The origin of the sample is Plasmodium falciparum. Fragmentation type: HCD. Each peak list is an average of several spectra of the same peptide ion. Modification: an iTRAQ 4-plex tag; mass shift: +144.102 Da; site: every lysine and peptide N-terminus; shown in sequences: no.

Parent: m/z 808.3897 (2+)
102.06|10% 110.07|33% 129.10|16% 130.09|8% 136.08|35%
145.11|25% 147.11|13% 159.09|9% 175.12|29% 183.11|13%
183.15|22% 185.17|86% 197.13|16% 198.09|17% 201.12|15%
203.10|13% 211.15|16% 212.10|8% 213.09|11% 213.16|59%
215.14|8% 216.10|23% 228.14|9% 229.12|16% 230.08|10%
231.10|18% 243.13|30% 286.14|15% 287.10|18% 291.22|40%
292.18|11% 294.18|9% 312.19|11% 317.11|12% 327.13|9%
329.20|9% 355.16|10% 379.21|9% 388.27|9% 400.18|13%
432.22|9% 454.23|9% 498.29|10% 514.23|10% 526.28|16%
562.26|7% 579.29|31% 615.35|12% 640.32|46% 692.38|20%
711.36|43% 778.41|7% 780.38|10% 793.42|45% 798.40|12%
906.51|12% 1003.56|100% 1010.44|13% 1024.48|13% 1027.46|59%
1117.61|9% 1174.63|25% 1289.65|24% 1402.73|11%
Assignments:
292.18 b1
379.21 b2
526.28 b3
640.32 b4
711.36 b5
798.40 b6
1027.46 b8
243.13 y2-H2O
780.38 b6-H2O
1010.44 b8-NH3
498.29 a3
317.11 int SND
102.06 imm(E)
145.11 cleaved tag
Rank 1: FSFNASNDINTEL 99%
Molecular formula: C68[13C]3H106N17[15N]O25 | Theoretical neutral mass: 1614.7648 Da | Intensity explained: 24% | Bond coverage: 7 of 12